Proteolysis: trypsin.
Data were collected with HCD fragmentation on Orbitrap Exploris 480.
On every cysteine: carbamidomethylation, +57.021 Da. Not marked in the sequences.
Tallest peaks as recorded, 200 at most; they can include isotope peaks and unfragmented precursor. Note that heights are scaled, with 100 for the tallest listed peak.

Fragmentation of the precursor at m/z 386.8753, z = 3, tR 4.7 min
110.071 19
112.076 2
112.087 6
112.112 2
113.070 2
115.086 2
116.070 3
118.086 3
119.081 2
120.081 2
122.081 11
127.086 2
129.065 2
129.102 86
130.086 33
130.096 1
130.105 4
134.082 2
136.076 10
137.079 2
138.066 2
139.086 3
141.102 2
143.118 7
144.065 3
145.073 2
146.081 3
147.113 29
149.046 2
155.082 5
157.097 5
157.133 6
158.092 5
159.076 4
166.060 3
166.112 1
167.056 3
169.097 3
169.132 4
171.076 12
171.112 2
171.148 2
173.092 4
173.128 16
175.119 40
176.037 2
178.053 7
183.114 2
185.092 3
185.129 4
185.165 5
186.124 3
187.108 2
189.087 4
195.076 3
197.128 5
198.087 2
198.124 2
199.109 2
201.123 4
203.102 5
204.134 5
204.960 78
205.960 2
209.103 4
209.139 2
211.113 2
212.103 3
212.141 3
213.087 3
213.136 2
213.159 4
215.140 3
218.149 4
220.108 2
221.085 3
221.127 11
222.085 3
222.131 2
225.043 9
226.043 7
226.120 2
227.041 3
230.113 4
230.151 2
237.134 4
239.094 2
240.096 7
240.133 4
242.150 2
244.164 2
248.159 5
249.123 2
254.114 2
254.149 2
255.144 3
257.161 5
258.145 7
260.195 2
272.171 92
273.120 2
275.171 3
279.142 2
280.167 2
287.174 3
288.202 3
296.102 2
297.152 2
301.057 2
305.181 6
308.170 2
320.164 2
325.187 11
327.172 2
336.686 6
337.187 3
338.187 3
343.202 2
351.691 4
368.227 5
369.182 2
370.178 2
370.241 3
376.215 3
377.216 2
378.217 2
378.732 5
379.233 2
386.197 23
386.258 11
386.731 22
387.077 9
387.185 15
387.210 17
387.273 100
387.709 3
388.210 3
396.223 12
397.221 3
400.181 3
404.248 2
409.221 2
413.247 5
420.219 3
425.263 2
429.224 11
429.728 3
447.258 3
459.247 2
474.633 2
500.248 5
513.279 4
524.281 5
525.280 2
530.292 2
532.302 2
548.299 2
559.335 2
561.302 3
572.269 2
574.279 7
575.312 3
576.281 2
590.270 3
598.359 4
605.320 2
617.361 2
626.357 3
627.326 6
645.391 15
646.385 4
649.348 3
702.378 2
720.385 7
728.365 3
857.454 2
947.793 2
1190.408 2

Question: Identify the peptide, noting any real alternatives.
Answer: TTVHATTATQK
Match probability: 0.99

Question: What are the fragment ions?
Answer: 110.071 [immonium H]; 129.102 [y1-H2O]; 130.086 [y1-NH3]; 130.105 [y1-H2O isotope]; 147.113 [y1]; 185.092 [b2-H2O]; 203.102 [b2]; 211.113 [b4-H2O^2]; 257.161 [y2-H2O]; 258.145 [y2-NH3]; 275.171 [y2]; 297.152 [b6-H2O^2]; 351.691 [y7-H2O^2]; 376.215 [y3]; 377.216 [y3 isotope]; 420.219 [y8-H2O^2]; 429.224 [y8^2]; 429.728 [y8^2 isotope]; 447.258 [y4]; 530.292 [y5-H2O]; 548.299 [y5]; 649.348 [y6]; 702.378 [y7-H2O]; 720.385 [y7]; 857.454 [y8]

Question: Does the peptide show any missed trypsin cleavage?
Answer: None.

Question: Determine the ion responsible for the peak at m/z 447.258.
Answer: mz=447.258; ion=y4; description=the last 4 residues (ATQK), charge 1+

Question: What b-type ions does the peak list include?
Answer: b2.

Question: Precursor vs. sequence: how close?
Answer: A theoretical m/z of 386.8753 puts the error at 0.0 ppm.